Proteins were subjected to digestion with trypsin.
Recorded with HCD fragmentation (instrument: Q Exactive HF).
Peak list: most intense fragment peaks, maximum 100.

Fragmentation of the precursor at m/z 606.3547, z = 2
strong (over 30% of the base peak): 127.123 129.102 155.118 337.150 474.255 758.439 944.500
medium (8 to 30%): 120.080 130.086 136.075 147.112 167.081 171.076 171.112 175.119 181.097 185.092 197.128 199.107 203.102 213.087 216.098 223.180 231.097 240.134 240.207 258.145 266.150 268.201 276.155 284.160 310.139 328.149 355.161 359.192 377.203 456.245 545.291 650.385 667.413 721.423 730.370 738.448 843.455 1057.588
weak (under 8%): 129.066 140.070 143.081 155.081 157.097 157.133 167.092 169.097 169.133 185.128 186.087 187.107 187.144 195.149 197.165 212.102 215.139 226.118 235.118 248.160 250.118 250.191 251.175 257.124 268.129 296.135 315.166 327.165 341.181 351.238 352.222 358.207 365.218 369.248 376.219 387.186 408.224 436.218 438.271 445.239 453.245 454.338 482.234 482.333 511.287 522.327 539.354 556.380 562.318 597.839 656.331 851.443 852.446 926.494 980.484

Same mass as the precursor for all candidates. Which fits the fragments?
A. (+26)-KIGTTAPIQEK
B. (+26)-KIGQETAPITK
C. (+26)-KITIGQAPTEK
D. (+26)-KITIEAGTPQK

Answer: C
Series b and y, matched ions: 6 for A, 6 for B, 16 for C and 9 for D.

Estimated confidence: 90%
Identified fragments: a1 127.123, y1-18 129.102, y1-17 130.086, y1 147.112, b1 155.118, AP internal 169.097, IG internal 171.112, PT-18 internal 181.097, GQ internal 186.087, IT-28 internal 187.144, IT-18 internal 197.128, PT internal 199.107, TE-28 internal 203.102, TE-18 internal 213.087, IT internal 215.139, TE internal 231.097, a2 240.207, b2-18 250.191, b2-17 251.175, GQA internal 257.124, y2-18 258.145, b2 268.201, y2 276.155, PTE-18 internal 310.139, PTE internal 328.149, b3-18 351.238, b3-17 352.222, y3-18 359.192, b3 369.248, y3 377.203, a4 454.338, y4-18 456.245, y4 474.255, b4 482.333, b5-17 522.327, b5 539.354, y5 545.291, parent-17^2 597.839, b6-17 650.385, b6 667.413, b7-17 721.423, y7 730.370, b7 738.448, y8 843.455, y9-18 926.494, y9 944.500, y10 1057.588